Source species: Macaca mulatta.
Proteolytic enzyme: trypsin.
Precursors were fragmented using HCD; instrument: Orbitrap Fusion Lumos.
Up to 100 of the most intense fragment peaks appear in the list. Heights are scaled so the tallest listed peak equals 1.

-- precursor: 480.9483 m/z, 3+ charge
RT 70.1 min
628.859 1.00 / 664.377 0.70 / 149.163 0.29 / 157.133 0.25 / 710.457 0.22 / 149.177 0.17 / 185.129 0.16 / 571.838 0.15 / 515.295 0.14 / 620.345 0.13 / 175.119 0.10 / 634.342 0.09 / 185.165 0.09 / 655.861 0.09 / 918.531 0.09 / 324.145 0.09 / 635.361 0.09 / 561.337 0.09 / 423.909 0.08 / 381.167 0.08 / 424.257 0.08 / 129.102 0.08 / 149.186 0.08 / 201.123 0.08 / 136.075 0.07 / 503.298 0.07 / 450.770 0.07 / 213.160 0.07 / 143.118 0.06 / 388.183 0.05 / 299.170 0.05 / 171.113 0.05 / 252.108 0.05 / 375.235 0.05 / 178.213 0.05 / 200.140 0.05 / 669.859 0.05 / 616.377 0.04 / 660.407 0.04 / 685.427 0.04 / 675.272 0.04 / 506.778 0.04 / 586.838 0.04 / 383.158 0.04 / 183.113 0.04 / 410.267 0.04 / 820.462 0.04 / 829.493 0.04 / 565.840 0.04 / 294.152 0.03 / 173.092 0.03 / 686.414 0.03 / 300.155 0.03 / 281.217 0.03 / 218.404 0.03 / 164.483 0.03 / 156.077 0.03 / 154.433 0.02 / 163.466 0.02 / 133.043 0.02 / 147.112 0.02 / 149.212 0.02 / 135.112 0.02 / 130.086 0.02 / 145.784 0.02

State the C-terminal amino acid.
R (arginine).

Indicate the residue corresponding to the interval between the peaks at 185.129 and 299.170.
Measured gap 114.041 versus residue mass 114.043: a match to asparagine (N).

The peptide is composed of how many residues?
It has 12 residues.

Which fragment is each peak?
175.119 y1 +R
375.235 y3 +SL
503.298 y4 +Q
616.377 y5 +L
450.770 y7^2+ +RQ
515.295 y8^2+ +E
571.838 y9^2+ +L
628.859 y10^2+ +N
664.377 y11^2+ +A
185.129 b2 +LA
299.170 b3 +N
506.778 y8-17^2+
620.345 y10-17^2+
655.861 y11-17^2+
157.133 a2
183.113 int. SL-18
201.123 int. SL

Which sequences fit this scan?
  LANLERQLQSLR (prob. 99%)